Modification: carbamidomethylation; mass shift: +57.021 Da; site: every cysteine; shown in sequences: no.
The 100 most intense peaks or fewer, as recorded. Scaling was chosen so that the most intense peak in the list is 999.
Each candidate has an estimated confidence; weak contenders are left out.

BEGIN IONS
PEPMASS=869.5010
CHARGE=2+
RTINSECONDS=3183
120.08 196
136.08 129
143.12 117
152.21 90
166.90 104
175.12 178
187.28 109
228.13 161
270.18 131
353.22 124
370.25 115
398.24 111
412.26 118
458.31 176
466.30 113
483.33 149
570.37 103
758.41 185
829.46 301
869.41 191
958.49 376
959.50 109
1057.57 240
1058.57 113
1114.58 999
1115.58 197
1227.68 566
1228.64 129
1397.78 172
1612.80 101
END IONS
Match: GLVAGLLGVEAGQDAVIR (0.99)
Modified residues: none
Chemical formula: C76H132N22O24
Cleavages seen: 11 of 17
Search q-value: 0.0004
From protein: Desiccation-related protein PCC13-62 (OLEA9_A063786, A0A8S0QVT6)
Location: 186-203
Precursor neutral mass: 1736.987 Da
Residues whose order the peaks leave open: G1-V3, G12-D14, A15-I17
Labelled peaks: {"175.12": "y1", "458.31": "y4", "758.41": "y7", "829.46": "y8", "958.49": "y9", "1057.57": "y10", "1114.58": "y11", "1227.68": "y12", "1397.78": "y14", "270.18": "b3", "398.24": "b5", "370.25": "y3-NH3", "143.12": "a2", "228.13": "int. VAG", "959.50": "y9 isotope", "1058.57": "y10 isotope", "1115.58": "y11 isotope"}

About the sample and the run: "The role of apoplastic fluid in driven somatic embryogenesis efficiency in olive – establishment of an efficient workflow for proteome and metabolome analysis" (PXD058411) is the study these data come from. The sample was prepared from Olea europaea subsp. europaea. Conditioned medium centrifuged, filtered (0.45/0.22 µm), lyophilized, TCA/acetone precipitated (or loaded directly), S-Trap trypsin digestion, C18 StageTip cleanup; nanoLC on 50 cm C18, 90 min gradient, Orbitrap Exploris 240 positive DDA top20 HCD. Experimental condition: strain: cultivar Galega vulgar, embryogenic line; material: conditioned culture medium (secretome). Digestion was done with trypsin. The mass spectrometer was Orbitrap Exploris 240.